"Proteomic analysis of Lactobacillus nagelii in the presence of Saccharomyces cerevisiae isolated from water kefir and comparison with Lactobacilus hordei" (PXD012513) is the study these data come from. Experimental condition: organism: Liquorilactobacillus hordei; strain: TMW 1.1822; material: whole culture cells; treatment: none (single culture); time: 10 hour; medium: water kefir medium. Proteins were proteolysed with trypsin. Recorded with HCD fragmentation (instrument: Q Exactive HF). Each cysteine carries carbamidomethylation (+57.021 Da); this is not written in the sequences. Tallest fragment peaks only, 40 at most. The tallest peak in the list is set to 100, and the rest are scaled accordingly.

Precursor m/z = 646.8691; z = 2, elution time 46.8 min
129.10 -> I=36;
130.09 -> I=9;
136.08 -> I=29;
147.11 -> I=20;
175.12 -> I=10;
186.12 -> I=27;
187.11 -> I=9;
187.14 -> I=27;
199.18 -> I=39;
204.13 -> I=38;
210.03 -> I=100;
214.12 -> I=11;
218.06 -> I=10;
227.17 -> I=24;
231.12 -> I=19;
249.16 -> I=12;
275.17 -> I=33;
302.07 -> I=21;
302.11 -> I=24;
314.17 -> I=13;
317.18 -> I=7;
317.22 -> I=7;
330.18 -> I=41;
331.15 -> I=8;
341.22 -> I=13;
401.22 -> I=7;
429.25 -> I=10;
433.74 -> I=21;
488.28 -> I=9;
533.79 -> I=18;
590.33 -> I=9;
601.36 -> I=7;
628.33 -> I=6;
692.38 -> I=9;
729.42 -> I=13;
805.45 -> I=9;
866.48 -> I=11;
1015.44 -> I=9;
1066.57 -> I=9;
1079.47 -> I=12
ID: LLAEHQINVAGK (very strong)
Modified residues: none
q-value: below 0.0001
Source protein: Bifunctional protein FolD (folD, A0A3Q8CM20)
Protein positions: 147-158
Taxon: Liquorilactobacillus hordei
Order taken from the database: A3-E4, N8-V9
Matched peaks:
147.11  y1
204.13  y2
275.17  y3
488.28  y5
601.36  y6
729.42  y7
866.48  y8
433.74  y8 2+
1066.57  y10
533.79  y10 2+
590.33  y11 2+
227.17  b2
692.38  b6
805.45  b7
129.10  y1-H2O
130.09  y1-NH3
186.12  y2-H2O
187.11  y2-NH3
199.18  a2
314.17  internal-LAE